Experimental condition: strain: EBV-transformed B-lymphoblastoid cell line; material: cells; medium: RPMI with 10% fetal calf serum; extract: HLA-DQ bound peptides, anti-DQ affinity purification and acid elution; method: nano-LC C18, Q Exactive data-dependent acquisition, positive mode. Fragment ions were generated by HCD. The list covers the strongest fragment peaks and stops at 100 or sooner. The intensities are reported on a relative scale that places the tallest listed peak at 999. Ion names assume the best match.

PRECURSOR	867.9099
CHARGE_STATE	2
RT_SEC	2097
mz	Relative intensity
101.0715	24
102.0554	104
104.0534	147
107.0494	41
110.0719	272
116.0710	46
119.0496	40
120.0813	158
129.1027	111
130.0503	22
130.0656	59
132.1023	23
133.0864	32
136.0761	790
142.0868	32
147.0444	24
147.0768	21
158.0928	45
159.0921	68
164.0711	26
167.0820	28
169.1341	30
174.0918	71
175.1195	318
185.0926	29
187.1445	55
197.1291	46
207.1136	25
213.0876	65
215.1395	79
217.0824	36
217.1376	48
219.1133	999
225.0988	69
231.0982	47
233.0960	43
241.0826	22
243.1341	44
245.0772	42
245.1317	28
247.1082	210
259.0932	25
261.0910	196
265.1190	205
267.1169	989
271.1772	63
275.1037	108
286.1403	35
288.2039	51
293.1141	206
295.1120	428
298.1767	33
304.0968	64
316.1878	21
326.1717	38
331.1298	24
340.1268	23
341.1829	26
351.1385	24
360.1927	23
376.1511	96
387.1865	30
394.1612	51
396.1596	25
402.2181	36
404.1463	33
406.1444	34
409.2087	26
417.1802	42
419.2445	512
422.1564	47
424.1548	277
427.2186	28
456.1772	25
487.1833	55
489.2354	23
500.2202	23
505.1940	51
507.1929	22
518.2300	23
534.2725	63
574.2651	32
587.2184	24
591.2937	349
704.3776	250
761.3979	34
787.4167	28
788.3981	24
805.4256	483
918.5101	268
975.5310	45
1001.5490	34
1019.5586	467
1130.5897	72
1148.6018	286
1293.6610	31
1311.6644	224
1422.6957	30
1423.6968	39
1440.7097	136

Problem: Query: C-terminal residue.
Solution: That is arginine (R).

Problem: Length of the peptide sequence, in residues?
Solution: Peptide length = 14 residues.

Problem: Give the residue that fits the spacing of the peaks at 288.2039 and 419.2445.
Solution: Measured gap 131.0406 versus residue mass 131.0405: a match to methionine (M).

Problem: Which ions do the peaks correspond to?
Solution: 175.1195 y1 +R, 288.2039 y2 +I, 419.2445 y3 +M, 534.2725 y4 +D, 591.2937 y5 +G, 704.3776 y6 +L, 805.4256 y7 +T, 918.5101 y8 +L, 1019.5586 y9 +T, 1148.6018 y10 +E, 1311.6644 y11 +Y, 1440.7097 y12 +E, 295.1120 b2 +YM, 424.1548 b3 +E, 587.2184 b4 +Y, 158.0928 y1-NH3, 271.1772 y2-NH3, 402.2181 y3-NH3, 574.2651 y5-NH3, 787.4167 y7-H2O, 788.3981 y7-NH3, 1001.5490 y9-H2O, 1130.5897 y10-H2O, 1293.6610 y11-H2O, 1422.6957 y12-H2O, 406.1444 b3-H2O, 267.1169 a2, 396.1596 a3, 187.1445 int. TL-CO, 197.1291 int. TL-H2O, 213.0876 int. ET-H2O, 215.1395 int. TL, 217.1376 int. MI-CO, 231.0982 int. ET, 233.0960 int. ME-CO, 245.1317 int. MI, 261.0910 int. ME, 265.1190 int. EY-CO, 275.1037 int. EY-H2O, 286.1403 int. LGD, 293.1141 int. EY, 298.1767 int. TLT-H2O, 304.0968 int. GDM, 316.1878 int. TLT, 376.1511 int. YET-H2O, 387.1865 int. TLGD, 394.1612 int. YET, 404.1463 int. EYE-H2O, 417.1802 int. LGDM, 422.1564 int. EYE, 102.0554 imm(E), 104.0534 imm(M), 136.0761 imm(Y), 1423.6968 y12-H2O 13C

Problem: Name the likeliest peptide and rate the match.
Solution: YMEYETLTLGDMIR (99%)

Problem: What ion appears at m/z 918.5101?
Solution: The ion y8 gives the peak at m/z 918.5101; it corresponds to the last 8 residues (LTLGDMIR), charge 1+.

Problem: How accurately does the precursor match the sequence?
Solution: A theoretical m/z of 867.9075 puts the error at +2.8 ppm.

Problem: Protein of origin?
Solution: Dipeptidyl peptidase 1 (CTSC, P53634), residues 190 to 203.